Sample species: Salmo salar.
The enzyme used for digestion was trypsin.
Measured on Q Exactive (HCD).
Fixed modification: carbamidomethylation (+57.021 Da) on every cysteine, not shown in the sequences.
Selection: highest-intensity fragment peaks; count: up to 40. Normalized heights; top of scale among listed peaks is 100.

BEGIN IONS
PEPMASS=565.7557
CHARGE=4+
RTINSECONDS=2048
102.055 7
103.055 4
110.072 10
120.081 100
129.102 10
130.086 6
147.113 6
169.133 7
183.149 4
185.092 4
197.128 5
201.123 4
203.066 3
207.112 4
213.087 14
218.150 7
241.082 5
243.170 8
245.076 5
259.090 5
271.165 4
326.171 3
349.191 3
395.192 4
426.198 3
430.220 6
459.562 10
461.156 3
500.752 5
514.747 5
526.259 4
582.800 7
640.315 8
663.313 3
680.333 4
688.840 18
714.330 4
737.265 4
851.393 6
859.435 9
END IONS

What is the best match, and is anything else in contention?
- FSDEEEFPDLSLHNNHMAK [confident]

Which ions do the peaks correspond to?
147.113 [y1], 218.150 [y2], 349.191 [y3], 714.330 [y6], 851.393 [y7], 426.198 [y7(2+)], 526.259 [y9(2+)], 582.800 [y10(2+)], 640.315 [y11(2+)], 688.840 [y12(2+)], 459.562 [y12(3+)], 737.265 [b6], 129.102 [y1-H2O], 130.086 [y1-NH3], 201.123 [y2-NH3], 680.333 [y12-NH3(2+)], 207.112 [a2], 185.092 [internal PD-CO], 203.066 [internal SD], 213.087 [internal PD], 241.082 [internal EE-H2O], 245.076 [internal DE], 259.090 [internal EE], 326.171 [internal PDL], 102.055 [immonium E], 110.072 [immonium H], 120.081 [immonium F]